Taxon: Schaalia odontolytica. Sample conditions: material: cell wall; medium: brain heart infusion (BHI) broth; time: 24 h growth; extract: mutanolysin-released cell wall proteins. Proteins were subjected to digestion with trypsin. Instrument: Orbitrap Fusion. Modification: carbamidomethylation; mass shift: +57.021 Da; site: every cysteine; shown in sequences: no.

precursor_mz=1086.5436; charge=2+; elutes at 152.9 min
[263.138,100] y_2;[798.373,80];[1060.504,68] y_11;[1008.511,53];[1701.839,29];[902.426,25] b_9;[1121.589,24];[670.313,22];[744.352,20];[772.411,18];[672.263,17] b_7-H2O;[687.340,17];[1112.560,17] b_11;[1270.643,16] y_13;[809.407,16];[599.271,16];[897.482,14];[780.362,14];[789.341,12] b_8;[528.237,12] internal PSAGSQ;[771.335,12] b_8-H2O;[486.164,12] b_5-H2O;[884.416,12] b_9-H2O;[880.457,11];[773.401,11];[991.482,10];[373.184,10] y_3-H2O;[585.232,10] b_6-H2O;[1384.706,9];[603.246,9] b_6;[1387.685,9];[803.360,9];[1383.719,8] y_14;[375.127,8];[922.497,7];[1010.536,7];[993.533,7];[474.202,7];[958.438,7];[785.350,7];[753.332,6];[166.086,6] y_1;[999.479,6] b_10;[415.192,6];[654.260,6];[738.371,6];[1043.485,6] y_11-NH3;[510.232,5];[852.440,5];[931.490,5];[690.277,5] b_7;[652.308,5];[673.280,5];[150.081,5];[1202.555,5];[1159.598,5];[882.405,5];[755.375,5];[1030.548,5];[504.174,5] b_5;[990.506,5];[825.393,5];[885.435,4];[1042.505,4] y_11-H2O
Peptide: EAGMDVSVLPIPSAGSQAAQPF (fairly high)
Chemical formula: C95H150N24O32S
Monoisotopic mass: 2171.0569 Da
Precursor error: +7.3 ppm
Cleavages seen: 9 of 21
Taxon: Schaalia odontolytica
Measured neutral mass: 2171.073 Da
Specificity: one end was not made by the enzyme
Residues the ladder does not order: E1-D5, P12-Q20